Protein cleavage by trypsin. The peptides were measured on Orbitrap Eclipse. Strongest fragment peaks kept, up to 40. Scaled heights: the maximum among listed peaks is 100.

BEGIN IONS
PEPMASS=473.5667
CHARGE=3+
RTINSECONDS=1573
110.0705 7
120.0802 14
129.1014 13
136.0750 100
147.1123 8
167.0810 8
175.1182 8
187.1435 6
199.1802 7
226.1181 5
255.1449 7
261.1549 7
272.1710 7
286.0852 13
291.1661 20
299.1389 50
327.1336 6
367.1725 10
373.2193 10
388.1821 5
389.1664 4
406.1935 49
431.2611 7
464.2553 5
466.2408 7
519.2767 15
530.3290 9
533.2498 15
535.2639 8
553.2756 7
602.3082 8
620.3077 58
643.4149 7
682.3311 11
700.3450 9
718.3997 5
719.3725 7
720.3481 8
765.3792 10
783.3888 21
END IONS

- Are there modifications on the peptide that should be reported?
  Yes, it has carbamidomethylation on C9.

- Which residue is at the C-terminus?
  The residue is arginine (R).

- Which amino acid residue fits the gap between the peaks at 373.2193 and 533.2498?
  The two peaks differ by 160.0305; this matches cysteine (C) with carbamidomethylation, residue mass 160.0306.

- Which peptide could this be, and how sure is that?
  TQHVSFVSC[+57.0215]TPR, very strong, 99%

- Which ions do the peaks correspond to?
  m/z 110.07: imm(H)
m/z 120.08: imm(F)
m/z 175.12: y1
m/z 255.14: y2-17
m/z 272.17: y2
m/z 367.17: b3
m/z 373.22: y3
m/z 466.24: b4
m/z 533.25: y4
m/z 535.26: b5-18
m/z 553.28: b5
m/z 682.33: b6-18
m/z 700.35: b6

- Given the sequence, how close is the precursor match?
  +0.7 ppm, based on a calculated m/z of 473.5664.

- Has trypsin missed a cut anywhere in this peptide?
  No site was missed.

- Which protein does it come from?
  Uncharacterized protein (TGME49_239800, S8F4N2), residues 298 to 309.